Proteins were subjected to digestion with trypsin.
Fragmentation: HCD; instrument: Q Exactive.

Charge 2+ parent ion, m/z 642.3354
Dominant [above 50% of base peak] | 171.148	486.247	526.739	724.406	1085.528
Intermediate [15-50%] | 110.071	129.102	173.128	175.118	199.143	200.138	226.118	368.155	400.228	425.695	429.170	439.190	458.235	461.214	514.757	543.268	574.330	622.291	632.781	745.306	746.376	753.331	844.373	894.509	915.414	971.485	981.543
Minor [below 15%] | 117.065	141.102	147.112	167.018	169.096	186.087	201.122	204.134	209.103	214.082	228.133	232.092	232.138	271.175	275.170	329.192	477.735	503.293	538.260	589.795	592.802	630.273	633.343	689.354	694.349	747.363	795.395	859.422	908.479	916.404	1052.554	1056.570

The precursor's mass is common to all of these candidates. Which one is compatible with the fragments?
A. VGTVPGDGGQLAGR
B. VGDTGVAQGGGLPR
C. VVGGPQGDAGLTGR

Best fit: C
Looking at matched b and y ions, we get 4 for A, 2 for B and 13 for C.

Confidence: high
Identified fragments:
m/z 171.148: a2
m/z 175.118: y1
m/z 199.143: b2
m/z 232.138: y2
m/z 477.735: y10-NH3 2+
m/z 486.247: y10 2+
m/z 503.293: y5
m/z 514.757: y11 2+
m/z 543.268: y12 2+
m/z 574.330: y6
m/z 592.802: y13 2+
m/z 689.354: y7
m/z 746.376: y8
m/z 971.485: y10
m/z 1085.528: y12